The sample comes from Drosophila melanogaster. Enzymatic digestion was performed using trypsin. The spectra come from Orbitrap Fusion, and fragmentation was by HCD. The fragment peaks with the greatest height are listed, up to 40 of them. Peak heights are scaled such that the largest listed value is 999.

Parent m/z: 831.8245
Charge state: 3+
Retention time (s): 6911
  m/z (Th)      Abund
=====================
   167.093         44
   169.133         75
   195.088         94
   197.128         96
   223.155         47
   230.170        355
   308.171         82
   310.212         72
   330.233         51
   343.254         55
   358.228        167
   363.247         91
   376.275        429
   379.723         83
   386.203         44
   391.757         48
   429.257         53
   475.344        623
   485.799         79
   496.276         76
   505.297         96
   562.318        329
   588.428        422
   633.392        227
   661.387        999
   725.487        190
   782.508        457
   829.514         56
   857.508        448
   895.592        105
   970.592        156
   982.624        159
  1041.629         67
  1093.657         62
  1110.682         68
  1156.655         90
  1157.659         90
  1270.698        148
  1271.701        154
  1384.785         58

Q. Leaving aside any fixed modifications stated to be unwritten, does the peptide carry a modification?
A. Yes. What should be reported: a TMT 6/10/11-plex tag on the N-terminus and a TMT 6/10/11-plex tag on K20.

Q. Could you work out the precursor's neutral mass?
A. 2492.452 Da, where the mass equals 3 times (m/z − 1.00728).

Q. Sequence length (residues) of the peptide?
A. 20 amino acid residues.

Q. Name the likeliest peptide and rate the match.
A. {"(tmt)-QFGVPVIADGGIQSIGHIVK(tmt)": "99%"}

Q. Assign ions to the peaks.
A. 661.387 = b4, 475.344 = y2, 782.508 = y5, 857.508 = b6, 376.275 = y1, 588.428 = y3, 230.170 = tag ion, 562.318 = b3, 633.392 = a4, 725.487 = y4, 358.228 = b1, 982.624 = y7, 970.592 = b7, 1271.701 = b11 13C, 1270.698 = b11, 895.592 = y6, 505.297 = b2, 197.128 = internal VP, 195.088 = internal GH, 363.247 = y4^2, 1156.655 = b9, 1157.659 = b9 13C, 308.171 = internal IGH, 496.276 = internal PVIAD, 169.133 = internal VP-28, 310.212 = internal PVI, 1110.682 = y8, 1041.629 = b8, 1093.657 = y8-17, 829.514 = a6, 330.233 = a1, 391.757 = y5^2, 386.203 = internal GIQS, 167.093 = internal GH-28